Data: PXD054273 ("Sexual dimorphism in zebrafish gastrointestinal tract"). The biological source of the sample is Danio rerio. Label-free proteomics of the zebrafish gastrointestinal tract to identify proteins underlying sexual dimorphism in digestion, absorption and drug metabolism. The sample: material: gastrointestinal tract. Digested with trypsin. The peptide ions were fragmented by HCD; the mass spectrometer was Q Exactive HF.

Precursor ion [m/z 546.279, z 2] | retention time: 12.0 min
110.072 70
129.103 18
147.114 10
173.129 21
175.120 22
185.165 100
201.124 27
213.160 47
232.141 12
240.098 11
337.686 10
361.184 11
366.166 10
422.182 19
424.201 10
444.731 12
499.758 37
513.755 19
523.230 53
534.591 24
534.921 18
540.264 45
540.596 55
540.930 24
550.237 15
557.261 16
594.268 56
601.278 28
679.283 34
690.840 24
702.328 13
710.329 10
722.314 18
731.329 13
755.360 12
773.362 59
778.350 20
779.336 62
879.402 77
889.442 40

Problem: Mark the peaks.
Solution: {"y1 +R": 175.120, "y3 +SC[+57.0215]": 422.182, "y4 +Q": 550.237, "y5 +E": 679.283, "y6 +V": 778.350, "y7 +T": 879.402, "b2 +LV": 213.160, "a2": 185.165}

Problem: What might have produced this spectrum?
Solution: LVTVEQSC[+57.0215]R (firm)

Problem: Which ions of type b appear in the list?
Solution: b2.